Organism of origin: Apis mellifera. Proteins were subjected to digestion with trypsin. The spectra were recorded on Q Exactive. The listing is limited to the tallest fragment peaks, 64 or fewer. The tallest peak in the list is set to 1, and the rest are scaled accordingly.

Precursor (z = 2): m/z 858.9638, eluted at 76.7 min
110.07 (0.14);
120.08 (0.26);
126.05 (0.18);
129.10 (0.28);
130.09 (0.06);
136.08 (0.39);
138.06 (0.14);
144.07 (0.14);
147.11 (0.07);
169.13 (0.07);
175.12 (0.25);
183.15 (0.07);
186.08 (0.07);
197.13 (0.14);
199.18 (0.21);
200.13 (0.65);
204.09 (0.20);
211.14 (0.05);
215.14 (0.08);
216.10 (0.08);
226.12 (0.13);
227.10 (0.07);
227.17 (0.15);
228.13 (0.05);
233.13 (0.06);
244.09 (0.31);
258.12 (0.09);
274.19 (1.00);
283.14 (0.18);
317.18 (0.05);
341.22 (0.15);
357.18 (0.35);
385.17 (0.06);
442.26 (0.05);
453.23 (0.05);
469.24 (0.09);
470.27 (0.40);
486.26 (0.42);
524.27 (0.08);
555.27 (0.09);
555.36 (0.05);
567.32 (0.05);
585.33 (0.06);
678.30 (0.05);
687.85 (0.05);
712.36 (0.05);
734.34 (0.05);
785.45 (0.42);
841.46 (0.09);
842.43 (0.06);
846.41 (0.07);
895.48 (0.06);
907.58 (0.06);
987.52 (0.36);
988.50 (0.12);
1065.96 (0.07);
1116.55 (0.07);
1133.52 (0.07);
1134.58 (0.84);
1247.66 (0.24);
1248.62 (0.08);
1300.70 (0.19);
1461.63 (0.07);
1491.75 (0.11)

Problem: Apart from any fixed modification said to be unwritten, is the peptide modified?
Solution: Negative.

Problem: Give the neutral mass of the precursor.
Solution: First m/z − 1.00728, then × 2: 1715.913 Da.

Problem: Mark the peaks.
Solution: y2+ at 274.19 | y10+ at 1134.58 | y7+ at 785.45 | y4+ at 486.26 | b4+ at 470.27 | y9+ at 987.52 | internal INE at 357.18 | internal NE at 244.09 | Imm-F at 120.08 | y1+ at 175.12 | y11+ at 1247.66 | a2+ at 199.18 | b2+ at 227.17 | b3+ at 341.22 | internal VP at 197.13 | y4-NH3+ at 469.24 | internal NE-CO at 216.10 | y10-H2O+ at 1116.55 | internal VP-CO at 169.13 | y5+ at 585.33 | b4-NH3+ at 453.23 | internal IN at 228.13 | y5-H2O+ at 567.32 | a4+ at 442.26

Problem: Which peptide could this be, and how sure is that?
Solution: LINEIFSDTVVPDVR, probability 99%

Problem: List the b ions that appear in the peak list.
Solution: b2, b3 and b4.